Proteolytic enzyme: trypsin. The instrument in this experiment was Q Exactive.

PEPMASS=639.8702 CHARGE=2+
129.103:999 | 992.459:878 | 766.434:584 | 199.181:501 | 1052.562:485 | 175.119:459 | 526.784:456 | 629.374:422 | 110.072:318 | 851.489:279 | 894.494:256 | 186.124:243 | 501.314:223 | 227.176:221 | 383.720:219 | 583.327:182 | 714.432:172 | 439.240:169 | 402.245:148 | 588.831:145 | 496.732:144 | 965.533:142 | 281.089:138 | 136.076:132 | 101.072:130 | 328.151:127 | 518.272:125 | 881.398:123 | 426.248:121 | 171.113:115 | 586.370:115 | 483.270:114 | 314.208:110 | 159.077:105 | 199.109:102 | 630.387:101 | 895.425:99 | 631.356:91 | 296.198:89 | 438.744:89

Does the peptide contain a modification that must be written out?
The answer is no.

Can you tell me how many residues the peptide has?
It has 11 residues.

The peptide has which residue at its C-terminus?
Arginine, symbol R.

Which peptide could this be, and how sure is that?
LLSAQHQVQVR - very high, 99%

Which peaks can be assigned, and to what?
y1	175.119
y3	402.245
y4	501.314
y5	629.374
y6	766.434
y6^2	383.720
y7	894.494
y8	965.533
y8^2	483.270
y9	1052.562
y9^2	526.784
y10^2	583.327
b2	227.176
b3	314.208
y9-17^2	518.272
b3-18	296.198
a2	199.181
prec-17^2	631.356
SA internal	159.077
imm. Q	101.072
imm. H	110.072
Probably co-isolated: TPEVHQALVQR (2+, m/z 639.35): b2 199.109, b3 328.151, y5 586.370, y6 714.432, y7 851.489